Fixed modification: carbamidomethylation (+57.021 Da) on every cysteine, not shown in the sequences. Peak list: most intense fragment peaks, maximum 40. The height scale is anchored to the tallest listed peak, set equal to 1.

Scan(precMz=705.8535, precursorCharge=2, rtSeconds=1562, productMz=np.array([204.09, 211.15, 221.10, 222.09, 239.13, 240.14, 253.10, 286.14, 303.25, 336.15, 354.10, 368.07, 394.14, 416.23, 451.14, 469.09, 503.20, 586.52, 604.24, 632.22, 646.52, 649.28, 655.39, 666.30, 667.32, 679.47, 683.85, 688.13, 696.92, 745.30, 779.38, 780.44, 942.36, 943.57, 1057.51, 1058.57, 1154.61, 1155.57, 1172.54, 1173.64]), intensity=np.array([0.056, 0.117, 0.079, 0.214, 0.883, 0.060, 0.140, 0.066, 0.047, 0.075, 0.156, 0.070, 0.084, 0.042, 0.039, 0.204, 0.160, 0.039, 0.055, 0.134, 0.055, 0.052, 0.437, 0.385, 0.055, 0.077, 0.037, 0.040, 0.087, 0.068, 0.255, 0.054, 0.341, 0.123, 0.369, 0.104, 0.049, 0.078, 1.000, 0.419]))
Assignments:
211.15 → a2
221.10 → b2-H2O
239.13 → b2
286.14 → y2-NH3
303.25 → y2
336.15 → b3-H2O
354.10 → b3
416.23 → y3
451.14 → b4-H2O
469.09 → b4
503.20 → y4
604.24 → a5
632.22 → b5
649.28 → y5-NH3
655.39 → y10^2
666.30 → y5
667.32 → y5 iso1
696.92 → prec-H2O^2
745.30 → b6
779.38 → y6
780.44 → y6 iso1
942.36 → y7
1057.51 → y8
1058.57 → y8 iso1
1154.61 → y9-H2O
1155.57 → y9-NH3
1172.54 → y9
1173.64 → y9 iso1
Call: THDDYIYSLKR (almost certain)
Modified residues: none | Calculated monoisotopic mass: 1409.6939 Da | Error: -1.0 ppm | Matched intensity: 85% | Neutral mass: 1409.692 Da

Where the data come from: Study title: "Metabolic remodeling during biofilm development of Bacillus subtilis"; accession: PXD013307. The specimen is from Bacillus subtilis subsp. subtilis NCIB 3610 = ATCC 6051 = DSM 10. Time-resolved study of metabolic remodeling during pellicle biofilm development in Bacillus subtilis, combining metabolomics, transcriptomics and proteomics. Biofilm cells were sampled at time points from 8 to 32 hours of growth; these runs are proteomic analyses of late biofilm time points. Sample details: strain: NCIB 3610; material: pellicle biofilm cells; time: 28 h. Protease used: trypsin. Precursor fragmentation: HCD. Fragment tolerance: 0.5 m/z.